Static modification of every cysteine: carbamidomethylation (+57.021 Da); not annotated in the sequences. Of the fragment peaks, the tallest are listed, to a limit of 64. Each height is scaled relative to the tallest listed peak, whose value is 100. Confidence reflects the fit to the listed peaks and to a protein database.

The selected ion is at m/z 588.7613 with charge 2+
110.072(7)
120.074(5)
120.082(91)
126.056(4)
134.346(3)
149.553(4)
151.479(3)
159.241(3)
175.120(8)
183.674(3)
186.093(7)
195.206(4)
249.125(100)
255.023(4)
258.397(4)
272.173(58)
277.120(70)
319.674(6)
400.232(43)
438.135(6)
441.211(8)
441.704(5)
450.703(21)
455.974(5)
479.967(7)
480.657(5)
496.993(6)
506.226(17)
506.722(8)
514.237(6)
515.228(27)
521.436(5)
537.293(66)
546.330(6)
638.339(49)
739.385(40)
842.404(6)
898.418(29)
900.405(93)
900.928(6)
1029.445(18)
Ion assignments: 110.072 = immonium H, 120.082 = immonium F, 175.120 = y1, 249.125 = a2, 272.173 = y2, 277.120 = b2, 441.704 = y7-18^2+, 450.703 = y7^2+, 506.226 = y8-18^2+, 515.228 = y8^2+, 900.405 = y7, 1029.445 = y8
Plausible peptides: {"FECTTHQ[+0.9840]PR": "90%"}
Chemical formula: C49H73N15O17S
Error: +4.3 ppm
Neutral mass: 1175.508 Da

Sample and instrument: The sample derives from Homo sapiens. Peptides were produced with trypsin as the protease. The data were collected using HCD fragmentation.